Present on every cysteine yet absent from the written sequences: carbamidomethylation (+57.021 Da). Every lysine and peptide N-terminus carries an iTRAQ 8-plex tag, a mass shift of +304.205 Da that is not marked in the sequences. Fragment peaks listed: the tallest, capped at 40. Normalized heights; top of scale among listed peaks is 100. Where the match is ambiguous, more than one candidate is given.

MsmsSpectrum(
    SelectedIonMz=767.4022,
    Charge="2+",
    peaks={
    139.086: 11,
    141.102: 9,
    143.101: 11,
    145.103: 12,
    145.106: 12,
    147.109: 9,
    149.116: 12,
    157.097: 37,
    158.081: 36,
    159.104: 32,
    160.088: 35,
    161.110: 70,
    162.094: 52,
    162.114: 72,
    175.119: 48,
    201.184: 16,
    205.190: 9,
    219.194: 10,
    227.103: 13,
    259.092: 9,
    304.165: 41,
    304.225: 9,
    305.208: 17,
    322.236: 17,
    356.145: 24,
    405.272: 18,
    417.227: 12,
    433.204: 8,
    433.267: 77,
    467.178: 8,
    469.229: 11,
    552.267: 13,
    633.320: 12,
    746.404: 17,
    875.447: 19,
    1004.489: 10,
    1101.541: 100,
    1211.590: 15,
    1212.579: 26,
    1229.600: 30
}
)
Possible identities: {"QPQ(+0.98)ELTVEER": "near certain"}
Modifications: deamidation on Q3; Calculated monoisotopic mass: 1532.7989 Da; Mass error: -5.9 ppm; Cleavages seen: 8 of 9; From protein: 14-3-3 domain-containing protein (PTTT1_LOCUS22223, A0A8J9X2B9); Residues: 32-41; Species: Phaeodactylum tricornutum
Peak assignments: 175.119 = y1+, 304.165 = y2+, 356.145 = int PQ(+0.98)E, 405.272 = a1+, 433.204 = y3+, 433.267 = b1+, 469.229 = int PQ(+0.98)EL, 633.320 = y5+, 746.404 = y6+, 875.447 = y7+, 1004.489 = y8+, 1101.541 = y9+

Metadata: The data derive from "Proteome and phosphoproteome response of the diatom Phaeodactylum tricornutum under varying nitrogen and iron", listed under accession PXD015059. The analysed material came from Phaeodactylum tricornutum. Conditions of this sample: material: cells. The peptides result from digestion with trypsin. Tandem mass spectra were obtained on LTQ Orbitrap Velos.